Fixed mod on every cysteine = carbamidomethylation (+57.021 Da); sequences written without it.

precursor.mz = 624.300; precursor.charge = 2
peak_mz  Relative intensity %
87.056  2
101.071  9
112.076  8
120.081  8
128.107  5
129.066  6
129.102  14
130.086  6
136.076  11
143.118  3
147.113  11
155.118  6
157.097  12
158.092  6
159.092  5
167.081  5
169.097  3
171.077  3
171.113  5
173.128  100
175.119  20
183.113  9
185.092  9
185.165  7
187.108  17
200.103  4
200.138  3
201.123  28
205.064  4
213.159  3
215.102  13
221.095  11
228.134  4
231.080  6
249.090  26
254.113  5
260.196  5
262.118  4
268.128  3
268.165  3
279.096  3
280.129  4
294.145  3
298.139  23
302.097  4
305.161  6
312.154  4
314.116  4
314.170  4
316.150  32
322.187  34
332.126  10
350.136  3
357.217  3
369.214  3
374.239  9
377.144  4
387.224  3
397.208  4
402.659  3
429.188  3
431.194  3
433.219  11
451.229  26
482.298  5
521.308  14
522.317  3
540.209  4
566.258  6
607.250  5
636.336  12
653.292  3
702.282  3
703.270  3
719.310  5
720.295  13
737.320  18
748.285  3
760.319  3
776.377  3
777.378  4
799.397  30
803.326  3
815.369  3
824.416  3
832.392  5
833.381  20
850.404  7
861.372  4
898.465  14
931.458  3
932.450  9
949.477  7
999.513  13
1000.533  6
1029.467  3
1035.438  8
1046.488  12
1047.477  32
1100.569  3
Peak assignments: 87.056 is imm. N, 120.081 is imm. F, 129.102 is y1-H2O, 130.086 is y1-NH3, 136.076 is imm. Y, 147.113 is y1, 185.092 is b2-CH4SO, 221.095 is a2, 231.080 is b2-H2O, 249.090 is b2, 260.196 is y2, 332.126 is b3-H2O, 350.136 is b3, 374.239 is y3, 377.144 is internal DFN, 431.194 is b4-H2O, 521.308 is y4, 540.209 is internal YDFN, 636.336 is y5, 799.397 is y6, 898.465 is y7, 999.513 is y8, 1100.569 is y9
Putative peptide: M[Oxidation]TTVYDFNLK [secure]
Elemental formula: C56H86N12O18S
Share of listed intensity explained: 25%
From protein: Glutathione peroxidase (PBR_0431, D8DUF1)
Location: 1-10
Taxon: Segatella baroniae

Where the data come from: Species sampled: Segatella baroniae B14. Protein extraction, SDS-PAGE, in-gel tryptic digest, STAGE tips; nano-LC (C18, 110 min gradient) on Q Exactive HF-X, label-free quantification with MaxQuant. Protease: trypsin. The fragmentation method was HCD.